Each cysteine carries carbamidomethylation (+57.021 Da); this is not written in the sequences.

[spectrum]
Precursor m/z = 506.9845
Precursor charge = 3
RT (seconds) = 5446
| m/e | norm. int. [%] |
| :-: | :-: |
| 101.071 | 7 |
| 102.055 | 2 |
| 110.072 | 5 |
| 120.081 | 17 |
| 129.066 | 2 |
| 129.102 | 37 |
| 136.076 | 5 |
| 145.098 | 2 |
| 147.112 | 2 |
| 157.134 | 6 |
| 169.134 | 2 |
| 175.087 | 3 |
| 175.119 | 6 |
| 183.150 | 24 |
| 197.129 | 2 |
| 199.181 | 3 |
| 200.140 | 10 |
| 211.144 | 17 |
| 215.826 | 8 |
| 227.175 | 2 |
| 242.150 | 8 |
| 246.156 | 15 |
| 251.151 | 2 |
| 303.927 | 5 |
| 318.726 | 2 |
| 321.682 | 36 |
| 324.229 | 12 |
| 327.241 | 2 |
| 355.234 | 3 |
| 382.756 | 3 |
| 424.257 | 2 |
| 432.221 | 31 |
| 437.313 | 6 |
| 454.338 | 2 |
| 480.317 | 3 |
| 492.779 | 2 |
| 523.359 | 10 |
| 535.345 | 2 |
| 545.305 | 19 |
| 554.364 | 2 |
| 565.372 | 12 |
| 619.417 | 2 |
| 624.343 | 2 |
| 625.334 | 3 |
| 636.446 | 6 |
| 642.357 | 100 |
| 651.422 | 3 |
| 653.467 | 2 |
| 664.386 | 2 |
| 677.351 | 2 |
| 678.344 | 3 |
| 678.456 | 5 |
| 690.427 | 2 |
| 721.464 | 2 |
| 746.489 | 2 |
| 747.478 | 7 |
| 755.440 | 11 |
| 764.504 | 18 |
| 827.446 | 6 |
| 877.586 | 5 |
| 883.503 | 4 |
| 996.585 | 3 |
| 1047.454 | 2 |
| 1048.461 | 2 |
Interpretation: AKPLILQLPIGEAR
ID confidence: confident, 99%
Molecular formula: C70H123N19O18
Theoretical neutral mass: 1517.9293 Da
Precursor mass error: +1.5 ppm
Bonds covered: 9 of 13
Protein match: Ribosome-releasing factor 2, mitochondrial (Gfm2, Q8R2Q4)
Protein positions: 217-230
Organism: Mus musculus
Neutral mass: 1517.932 Da
Stretches of unproven order: A1-K2, P3-I5, G11-E12
Peak identities: {"642.357": "y6", "321.682": "y6 2+", "432.221": "y4", "183.150": "PL-CO internal", "545.305": "y5", "764.504": "b7", "211.144": "PL internal", "246.156": "y2", "565.372": "PLILQ internal", "324.229": "PLI internal", "755.440": "y7", "200.140": "b2", "523.359": "b5", "242.150": "LQ internal", "747.478": "b7-NH3", "101.071": "imm(Q)", "636.446": "b6", "175.119": "y1", "437.313": "PLIL internal", "678.456": "PLILQL internal", "877.586": "b8", "883.503": "y8", "382.756": "b7 2+", "355.234": "ILQ internal", "625.334": "y6-NH3", "199.181": "LI-CO internal", "996.585": "y9", "318.726": "b6 2+", "102.055": "imm(E)", "227.175": "LI internal", "619.417": "b6-NH3", "197.129": "b4-NH3 2+", "624.343": "y6-H2O", "746.489": "b7-H2O"}

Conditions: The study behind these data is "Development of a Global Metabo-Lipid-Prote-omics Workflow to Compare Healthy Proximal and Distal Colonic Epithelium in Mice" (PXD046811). Sample origin: Mus musculus. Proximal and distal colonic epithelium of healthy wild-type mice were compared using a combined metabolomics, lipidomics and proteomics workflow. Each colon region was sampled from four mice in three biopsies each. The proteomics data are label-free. The sample: genotype: wild type; health: healthy. The proteins had been digested by trypsin. Instrument = Q Exactive HF-X; fragmentation = HCD.